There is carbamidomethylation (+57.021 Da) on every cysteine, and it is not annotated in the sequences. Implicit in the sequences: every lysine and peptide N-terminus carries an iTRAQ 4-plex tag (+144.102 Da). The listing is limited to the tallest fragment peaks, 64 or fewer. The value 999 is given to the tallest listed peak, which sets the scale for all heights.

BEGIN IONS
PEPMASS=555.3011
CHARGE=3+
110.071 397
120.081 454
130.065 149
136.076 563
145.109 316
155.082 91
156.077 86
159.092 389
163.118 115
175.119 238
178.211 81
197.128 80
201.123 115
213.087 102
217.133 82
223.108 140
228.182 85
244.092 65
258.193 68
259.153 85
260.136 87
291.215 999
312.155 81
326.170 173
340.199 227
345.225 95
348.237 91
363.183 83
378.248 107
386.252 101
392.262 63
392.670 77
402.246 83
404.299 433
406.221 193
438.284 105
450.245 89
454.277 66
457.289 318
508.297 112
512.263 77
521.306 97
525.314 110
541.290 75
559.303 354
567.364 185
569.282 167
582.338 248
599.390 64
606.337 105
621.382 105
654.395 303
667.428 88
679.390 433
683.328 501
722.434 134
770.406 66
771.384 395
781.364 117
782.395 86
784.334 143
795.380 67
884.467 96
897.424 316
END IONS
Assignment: NFYNVDISYLK
Chance of being right: 99%
Modified residues: only the fixed ones
Elemental formula: C73[13C]6H118N16[15N]2O21
Calculated mass: 1662.8861 Da
Error: -2.8 ppm
Intensity explained: 40%
Bond coverage: 10 of 10
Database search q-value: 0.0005
Source protein: Cathepsin B (Ctsb, P10605)
Organism: Mus musculus
Order taken from the database: none
Interpreted peaks: F immonium at 120.081; Y immonium at 136.076; intact tag at 145.109; b1 at 259.153; y1 at 291.215; y2 at 404.299; b2 at 406.221; a3 at 541.290; y3 at 567.364; b3 at 569.282; y4 at 654.395; b4 at 683.328; b5 at 782.395; b6 at 897.424

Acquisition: This sample is of Mus musculus origin. Conditions of this sample: material: sperm; itraq mix: Cmtm4 knockout and wild type. The peptides result from digestion with trypsin. Tandem mass spectra were obtained on Q Exactive.